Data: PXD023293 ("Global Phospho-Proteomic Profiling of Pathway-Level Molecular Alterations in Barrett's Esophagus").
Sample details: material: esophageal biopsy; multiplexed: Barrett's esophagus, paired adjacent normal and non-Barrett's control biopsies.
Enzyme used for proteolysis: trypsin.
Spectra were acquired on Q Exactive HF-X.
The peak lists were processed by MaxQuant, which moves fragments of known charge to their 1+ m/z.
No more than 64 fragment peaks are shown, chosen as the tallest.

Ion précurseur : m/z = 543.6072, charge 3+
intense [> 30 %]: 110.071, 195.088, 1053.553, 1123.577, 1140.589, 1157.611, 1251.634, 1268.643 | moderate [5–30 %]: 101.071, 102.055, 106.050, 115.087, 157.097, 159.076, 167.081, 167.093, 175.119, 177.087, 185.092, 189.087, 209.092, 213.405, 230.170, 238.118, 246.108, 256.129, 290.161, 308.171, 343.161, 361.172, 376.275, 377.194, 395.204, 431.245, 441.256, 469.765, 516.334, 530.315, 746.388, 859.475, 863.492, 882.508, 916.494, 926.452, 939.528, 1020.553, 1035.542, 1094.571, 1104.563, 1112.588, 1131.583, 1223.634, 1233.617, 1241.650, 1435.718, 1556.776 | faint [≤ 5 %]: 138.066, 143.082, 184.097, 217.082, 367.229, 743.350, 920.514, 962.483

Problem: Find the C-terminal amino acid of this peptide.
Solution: Serine, S.

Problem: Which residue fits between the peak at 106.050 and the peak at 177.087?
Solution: The step is 71.037; alanine (A) has residue mass 71.037 and matches it.

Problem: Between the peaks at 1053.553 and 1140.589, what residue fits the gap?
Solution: The interval measures 87.036 and matches serine (S), residue mass 87.032.

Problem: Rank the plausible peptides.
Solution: HGLSEK(tmt)GDSQPSAS
Match probability: 0.99

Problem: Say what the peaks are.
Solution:
- 106.050: y1
- 177.087: y2
- 361.172: y4
- 195.088: b2
- 308.171: b3
- 395.204: b4
- 441.256: b6(2+)
- 469.765: b7(2+)
- 1053.553: b8
- 1140.589: b9
- 1268.643: b10
- 159.076: y2-H2O
- 246.108: y3-H2O
- 343.161: y4-H2O
- 290.161: b3-H2O
- 377.194: b4-H2O
- 863.492: b6-H2O
- 920.514: b7-H2O
- 1035.542: b8-H2O
- 167.093: a2
- 1112.588: a9
- 157.097: int PS-CO
- 167.081: int PS-H2O
- 185.092: int PS
- 189.087: int SE-CO
- 217.082: int SE
- 238.118: int PSA-H2O
- 256.129: int PSA
- 530.315: int K(tmt)GD
- 101.071: immonium Q
- 102.055: immonium E
- 110.071: immonium H
- 230.170: whole tag

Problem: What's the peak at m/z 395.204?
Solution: The peak at m/z 395.204 is b4: the first 4 residues (HGLS), charge 1+.

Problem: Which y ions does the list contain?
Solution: y1, y2 and y4.

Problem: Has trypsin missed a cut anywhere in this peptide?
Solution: The count is 1, after K6.

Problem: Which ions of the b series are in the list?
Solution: b2, b3, b4, b6, b7, b8, b9 and b10.